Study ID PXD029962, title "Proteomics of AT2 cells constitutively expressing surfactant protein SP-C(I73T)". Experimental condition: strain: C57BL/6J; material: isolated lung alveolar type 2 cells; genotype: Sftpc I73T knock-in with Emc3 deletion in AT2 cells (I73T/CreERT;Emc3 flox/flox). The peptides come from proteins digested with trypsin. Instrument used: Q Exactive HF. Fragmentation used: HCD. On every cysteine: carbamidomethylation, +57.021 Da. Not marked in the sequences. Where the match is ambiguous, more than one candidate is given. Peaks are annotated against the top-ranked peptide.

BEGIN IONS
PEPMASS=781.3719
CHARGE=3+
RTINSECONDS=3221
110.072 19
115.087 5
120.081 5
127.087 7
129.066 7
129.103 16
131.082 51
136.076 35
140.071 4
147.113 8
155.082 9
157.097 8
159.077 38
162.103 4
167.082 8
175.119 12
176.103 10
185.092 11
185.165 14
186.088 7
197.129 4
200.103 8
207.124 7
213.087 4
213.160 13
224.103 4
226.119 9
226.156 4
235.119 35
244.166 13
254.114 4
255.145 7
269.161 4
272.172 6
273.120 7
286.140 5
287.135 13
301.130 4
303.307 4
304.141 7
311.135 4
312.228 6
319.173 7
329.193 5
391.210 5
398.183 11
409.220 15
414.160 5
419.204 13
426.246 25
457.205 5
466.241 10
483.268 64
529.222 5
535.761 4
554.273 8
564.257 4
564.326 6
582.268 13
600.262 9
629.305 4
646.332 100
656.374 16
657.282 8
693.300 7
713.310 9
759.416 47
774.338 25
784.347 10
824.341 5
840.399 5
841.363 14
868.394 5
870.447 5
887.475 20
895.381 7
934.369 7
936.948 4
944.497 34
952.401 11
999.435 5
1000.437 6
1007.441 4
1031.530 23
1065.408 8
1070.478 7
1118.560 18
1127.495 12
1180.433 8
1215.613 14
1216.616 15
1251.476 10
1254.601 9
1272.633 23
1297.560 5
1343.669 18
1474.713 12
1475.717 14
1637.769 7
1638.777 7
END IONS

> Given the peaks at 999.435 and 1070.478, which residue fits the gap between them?
It works out to 71.043, which fits alanine (A) (residue mass 71.037).

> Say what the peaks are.
y1+	175.119
y2+	272.172
y3+	329.193
y4+	426.246
y5+	483.268
y6+	646.332
y7+	759.416
y8+	887.475
y9+	944.497
y10+	1031.530
y11+	1118.560
y12+	1215.613
y13+	1272.633
y14+	1343.669
y15+	1474.713
y16+	1637.769
b2+	159.077
b3+	287.135
b8+	868.394
b9+	999.435
b10+	1070.478
b11+	1127.495
b11++	564.257
y2-NH3+	255.145
y4-NH3+	409.220
y5-NH3+	466.241
y6-NH3+	629.305
y8-NH3+	870.447
a2+	131.082
a8+	840.399
int(GP-CO)	127.087
int(AG)	129.066
int(GP)	155.082
int(PS-CO)	157.097
int(PS-H2O)	167.082
int(PS)	185.092
int(GQ)	186.088
int(AQ)	200.103
int(PH-CO)	207.124
int(QP)	226.119
int(PH)	235.119
int(SGQ)	273.120
int(HY)	301.130
int(PHY)	398.183
int(PSPH)	419.204
int(PSSGQ)	457.205
int(PHYM)	529.222
int(PSPHY)	582.268
int(PHYMA)	600.262
int(PHYMAG)	657.282
int(PSPHYM)	713.310
imm H	110.072
imm Y	136.076
b9+ iso1	1000.437
y12+ iso1	1216.616
y15+ iso1	1475.717
y16+ iso1	1638.777

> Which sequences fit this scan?
SAQPSPHYMAGPSSGQIYGPGPR 99%

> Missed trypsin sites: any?
None.